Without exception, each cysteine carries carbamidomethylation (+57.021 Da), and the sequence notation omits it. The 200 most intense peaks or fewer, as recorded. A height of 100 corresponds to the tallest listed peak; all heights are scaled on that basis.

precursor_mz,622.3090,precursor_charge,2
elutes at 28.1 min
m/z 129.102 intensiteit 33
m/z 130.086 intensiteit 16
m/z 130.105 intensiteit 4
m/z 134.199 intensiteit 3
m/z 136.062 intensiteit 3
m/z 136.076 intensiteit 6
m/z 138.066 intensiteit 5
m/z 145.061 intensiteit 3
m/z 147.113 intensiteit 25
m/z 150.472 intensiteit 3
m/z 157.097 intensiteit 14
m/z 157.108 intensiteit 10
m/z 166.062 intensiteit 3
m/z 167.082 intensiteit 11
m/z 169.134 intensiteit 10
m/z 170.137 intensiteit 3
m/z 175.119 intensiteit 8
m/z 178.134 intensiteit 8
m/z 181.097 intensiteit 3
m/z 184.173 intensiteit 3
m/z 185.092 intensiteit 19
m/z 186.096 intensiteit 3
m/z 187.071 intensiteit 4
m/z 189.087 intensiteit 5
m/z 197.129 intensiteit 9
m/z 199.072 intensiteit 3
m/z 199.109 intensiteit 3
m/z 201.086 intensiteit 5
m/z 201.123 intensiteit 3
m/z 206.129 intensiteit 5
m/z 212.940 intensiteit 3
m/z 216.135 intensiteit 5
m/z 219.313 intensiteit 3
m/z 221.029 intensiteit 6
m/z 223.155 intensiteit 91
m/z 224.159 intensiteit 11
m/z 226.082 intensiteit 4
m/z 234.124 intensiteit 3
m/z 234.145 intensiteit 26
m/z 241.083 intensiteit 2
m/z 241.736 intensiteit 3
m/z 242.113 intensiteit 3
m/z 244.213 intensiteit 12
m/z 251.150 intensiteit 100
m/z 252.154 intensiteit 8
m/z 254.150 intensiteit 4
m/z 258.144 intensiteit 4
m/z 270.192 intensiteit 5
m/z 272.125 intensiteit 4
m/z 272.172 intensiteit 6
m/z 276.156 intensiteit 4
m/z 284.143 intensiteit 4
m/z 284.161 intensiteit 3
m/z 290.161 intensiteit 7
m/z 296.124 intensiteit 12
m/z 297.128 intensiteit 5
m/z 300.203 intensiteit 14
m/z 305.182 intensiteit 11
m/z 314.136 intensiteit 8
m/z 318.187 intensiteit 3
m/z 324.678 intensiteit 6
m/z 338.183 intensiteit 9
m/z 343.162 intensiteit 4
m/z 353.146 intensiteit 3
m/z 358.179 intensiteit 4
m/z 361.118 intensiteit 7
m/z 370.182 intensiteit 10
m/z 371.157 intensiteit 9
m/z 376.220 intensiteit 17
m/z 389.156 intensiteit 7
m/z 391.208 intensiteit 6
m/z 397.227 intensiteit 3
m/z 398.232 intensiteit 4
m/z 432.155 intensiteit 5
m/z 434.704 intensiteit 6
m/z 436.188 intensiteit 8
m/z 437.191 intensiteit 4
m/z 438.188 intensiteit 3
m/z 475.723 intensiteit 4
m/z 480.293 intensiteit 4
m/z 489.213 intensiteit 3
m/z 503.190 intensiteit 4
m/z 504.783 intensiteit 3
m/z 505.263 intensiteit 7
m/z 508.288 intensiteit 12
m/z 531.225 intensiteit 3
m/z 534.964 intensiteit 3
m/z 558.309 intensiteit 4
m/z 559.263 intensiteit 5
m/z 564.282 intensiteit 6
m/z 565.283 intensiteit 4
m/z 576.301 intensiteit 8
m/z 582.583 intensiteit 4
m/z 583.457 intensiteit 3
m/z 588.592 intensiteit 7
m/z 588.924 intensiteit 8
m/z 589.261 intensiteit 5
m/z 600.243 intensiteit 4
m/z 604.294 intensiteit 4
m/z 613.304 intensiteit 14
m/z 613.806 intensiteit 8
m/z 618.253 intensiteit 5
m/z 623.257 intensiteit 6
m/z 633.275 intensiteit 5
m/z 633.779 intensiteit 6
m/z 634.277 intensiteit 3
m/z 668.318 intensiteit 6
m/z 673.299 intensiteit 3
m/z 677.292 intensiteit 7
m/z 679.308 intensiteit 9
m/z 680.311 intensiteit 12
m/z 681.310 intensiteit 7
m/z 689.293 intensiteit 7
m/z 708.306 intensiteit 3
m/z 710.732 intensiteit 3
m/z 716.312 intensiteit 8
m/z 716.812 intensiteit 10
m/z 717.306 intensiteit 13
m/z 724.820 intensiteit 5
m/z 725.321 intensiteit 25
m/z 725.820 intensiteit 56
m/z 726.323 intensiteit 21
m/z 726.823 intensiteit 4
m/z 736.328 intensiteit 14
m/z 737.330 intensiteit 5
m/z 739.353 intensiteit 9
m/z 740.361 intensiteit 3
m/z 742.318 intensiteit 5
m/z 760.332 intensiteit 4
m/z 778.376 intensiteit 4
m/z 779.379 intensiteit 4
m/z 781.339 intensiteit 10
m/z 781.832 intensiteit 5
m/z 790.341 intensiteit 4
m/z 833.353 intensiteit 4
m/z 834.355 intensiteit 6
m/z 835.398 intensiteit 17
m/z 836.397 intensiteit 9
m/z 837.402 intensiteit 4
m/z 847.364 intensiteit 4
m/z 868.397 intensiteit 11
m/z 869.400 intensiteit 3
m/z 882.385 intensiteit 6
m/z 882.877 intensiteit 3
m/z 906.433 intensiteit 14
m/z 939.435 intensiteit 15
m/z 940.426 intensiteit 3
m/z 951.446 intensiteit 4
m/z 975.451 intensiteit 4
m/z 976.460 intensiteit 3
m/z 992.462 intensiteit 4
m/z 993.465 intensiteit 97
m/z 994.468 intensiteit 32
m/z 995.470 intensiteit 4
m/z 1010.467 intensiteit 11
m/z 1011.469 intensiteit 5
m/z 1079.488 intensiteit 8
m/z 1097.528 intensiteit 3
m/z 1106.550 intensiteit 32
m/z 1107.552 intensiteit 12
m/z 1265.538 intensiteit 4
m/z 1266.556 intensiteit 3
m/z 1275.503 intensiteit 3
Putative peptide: HLSAVCAEAASK 99%
Modifications: only the fixed ones
Chemical formula: C51H86N16O18S
Calculated mass: 1242.6027 Da
Mass error: +0.6 ppm
Share of listed intensity explained: 53%
Backbone bonds with an ion: 11 of 11
Measured neutral mass: 1242.603 Da
Peak assignments: 129.102 [y1-H2O], 130.086 [y1-NH3], 130.105 [y1-H2O 13C], 147.113 [y1], 201.086 [AE internal], 201.123 [LS internal], 216.135 [y2-H2O], 223.155 [a2], 224.159 [a2 13C], 234.145 [y2], 251.150 [b2], 252.154 [b2 13C], 258.144 [SAV internal], 272.125 [AEA internal], 305.182 [y3], 338.183 [b3], 343.162 [AEAA internal], 361.118 [CAE internal], 370.182 [b7++], 376.220 [y4], 391.208 [b4-H2O], 432.155 [CAEA internal], 434.704 [b8++], 480.293 [a5], 505.263 [y5], 508.288 [b5], 576.301 [y6], 613.304 [parent-H2O++], 613.806 [parent-H2O++ 13C], 668.318 [b6], 736.328 [y7], 737.330 [y7 13C], 739.353 [b7], 740.361 [b7 13C], 835.398 [y8], 836.397 [y8 13C], 837.402 [y8 13C2], 868.397 [b8], 869.400 [b8 13C], 906.433 [y9], 939.435 [b9], 975.451 [y10-H2O], 976.460 [y10-H2O 13C], 992.462 [b10-H2O], 993.465 [y10], 994.468 [y10 13C], 995.470 [y10 13C2], 1010.467 [b10], 1011.469 [b10 13C], 1079.488 [b11-H2O], 1106.550 [y11], 1107.552 [y11 13C]
Likely co-fragmented peptide: VPSEPSGEENGVDKCEK (3+), giving 197.129 [b2], 276.156 [y2], 284.161 [b3], 436.188 [y3], 564.282 [y4], 679.308 [y5], 778.376 [y6]

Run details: Species: Entamoeba histolytica HM-1:IMSS. The sample: strain: HM-1:IMSS; material: trophozoites; genotype: empty vector (pEhEx-HA mock); treatment: DSP crosslinking; medium: BIS medium; extract: anti-HA co-immunoprecipitation eluate. Proteolysis: trypsin. Spectra from Orbitrap Fusion Lumos.